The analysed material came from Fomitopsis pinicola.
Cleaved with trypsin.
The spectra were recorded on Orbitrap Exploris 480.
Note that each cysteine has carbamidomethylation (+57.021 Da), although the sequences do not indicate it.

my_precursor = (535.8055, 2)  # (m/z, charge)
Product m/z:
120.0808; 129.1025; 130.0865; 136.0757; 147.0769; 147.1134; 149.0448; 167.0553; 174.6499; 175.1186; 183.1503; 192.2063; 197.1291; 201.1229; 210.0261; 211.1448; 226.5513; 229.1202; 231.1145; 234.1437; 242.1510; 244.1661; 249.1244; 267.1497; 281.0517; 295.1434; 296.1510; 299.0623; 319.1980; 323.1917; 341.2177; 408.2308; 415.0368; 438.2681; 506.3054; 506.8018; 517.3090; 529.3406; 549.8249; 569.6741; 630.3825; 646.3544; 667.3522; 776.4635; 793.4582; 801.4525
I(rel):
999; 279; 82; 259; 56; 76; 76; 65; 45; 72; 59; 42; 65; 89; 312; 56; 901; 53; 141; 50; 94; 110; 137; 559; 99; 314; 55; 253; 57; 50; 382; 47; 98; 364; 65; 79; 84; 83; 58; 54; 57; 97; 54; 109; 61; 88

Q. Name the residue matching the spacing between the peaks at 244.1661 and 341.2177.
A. Difference 97.0516, in line with proline (P) (residue mass 97.0528).

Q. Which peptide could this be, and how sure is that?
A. FFIQPPPPK 0.99

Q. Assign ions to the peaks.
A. 147.1134: y1, 244.1661: y2, 341.2177: y3, 438.2681: y4, 776.4635: y7, 295.1434: b2, 408.2308: b3, 129.1025: y1-H2O, 130.0865: y1-NH3, 646.3544: y6-NH3, 267.1497: a2, 242.1510: int. IQ, 120.0808: immonium F

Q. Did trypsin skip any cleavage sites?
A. No, none.

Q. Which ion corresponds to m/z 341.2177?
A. m/z 341.2177 represents y3, namely the last 3 residues (PPK), charge 1+.

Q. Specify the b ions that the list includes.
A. b2 and b3.

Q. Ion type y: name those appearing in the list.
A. y1, y2, y3, y4 and y7.